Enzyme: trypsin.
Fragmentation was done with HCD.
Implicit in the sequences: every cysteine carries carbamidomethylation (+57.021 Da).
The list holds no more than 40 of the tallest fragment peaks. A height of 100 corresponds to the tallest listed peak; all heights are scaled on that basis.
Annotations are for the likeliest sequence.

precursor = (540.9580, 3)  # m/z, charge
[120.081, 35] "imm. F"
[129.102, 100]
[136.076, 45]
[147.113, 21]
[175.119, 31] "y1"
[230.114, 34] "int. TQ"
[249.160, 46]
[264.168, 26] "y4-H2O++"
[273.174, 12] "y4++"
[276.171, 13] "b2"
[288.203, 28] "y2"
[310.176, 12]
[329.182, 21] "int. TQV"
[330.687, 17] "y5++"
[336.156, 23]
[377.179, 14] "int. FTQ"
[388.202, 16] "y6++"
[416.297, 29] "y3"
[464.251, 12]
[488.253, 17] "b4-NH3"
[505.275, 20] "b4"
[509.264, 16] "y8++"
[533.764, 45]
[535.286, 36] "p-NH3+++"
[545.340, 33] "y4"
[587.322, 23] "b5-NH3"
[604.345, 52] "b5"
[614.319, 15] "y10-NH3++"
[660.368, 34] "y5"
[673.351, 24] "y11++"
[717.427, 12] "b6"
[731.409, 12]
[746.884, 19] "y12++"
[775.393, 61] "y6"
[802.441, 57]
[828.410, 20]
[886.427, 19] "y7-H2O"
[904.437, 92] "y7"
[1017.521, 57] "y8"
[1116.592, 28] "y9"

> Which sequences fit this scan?
KFTQVLEDDEKIR, 0.99

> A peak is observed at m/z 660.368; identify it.
m/z 660.368 is assigned as y5, that is, the last 5 residues (DEKIR), charge 1+.

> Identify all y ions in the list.
y1, y2, y3, y4, y5, y6, y7, y8, y9, y11 and y12.

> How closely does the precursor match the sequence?
The deviation from the calculated m/z of 540.9579 is +0.2 ppm.